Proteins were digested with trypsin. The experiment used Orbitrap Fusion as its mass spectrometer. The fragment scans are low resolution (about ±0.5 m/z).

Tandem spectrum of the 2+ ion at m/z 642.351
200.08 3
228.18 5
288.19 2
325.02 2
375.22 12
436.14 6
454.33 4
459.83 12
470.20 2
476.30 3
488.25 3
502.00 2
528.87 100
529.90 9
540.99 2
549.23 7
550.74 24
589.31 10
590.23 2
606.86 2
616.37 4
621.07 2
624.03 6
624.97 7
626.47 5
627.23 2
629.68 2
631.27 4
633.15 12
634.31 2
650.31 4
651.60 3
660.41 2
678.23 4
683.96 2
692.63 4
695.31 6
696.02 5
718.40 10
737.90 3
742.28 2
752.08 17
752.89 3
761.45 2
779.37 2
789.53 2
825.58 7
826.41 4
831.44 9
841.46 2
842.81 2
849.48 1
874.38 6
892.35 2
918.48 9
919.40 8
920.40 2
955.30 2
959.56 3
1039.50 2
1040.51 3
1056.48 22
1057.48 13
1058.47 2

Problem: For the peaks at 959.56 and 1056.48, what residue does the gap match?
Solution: Taking the difference yields 96.92, in agreement with proline (P), residue mass 97.05.

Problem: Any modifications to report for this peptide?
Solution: No, none to report.

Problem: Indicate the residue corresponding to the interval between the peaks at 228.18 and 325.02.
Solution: Observed difference: 96.84. Matching residue: proline (P). Residue mass: 97.05.

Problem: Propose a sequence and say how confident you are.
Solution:
#1 NIPGIEIASVDR (strong)

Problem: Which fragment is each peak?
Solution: 200.08 [a2], 228.18 [b2], 325.02 [b3], 476.30 [y4], 528.87 [y10^2+], 633.15 [precursor-H2O^2+], 660.41 [y6], 959.56 [y9], 1056.48 [y10], 1057.48 [y10 iso1]

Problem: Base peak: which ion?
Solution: Peak at m/z 528.87, assigned y10^2+: the last 10 residues (PGIEIASVDR), charge 2+.

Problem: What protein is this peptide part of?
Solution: Large ribosomal subunit protein uL4 C-terminal domain-containing protein (KP509_07G041200, A0A8T2UKF3), residues 223 to 234.

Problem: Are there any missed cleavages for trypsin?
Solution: No, none.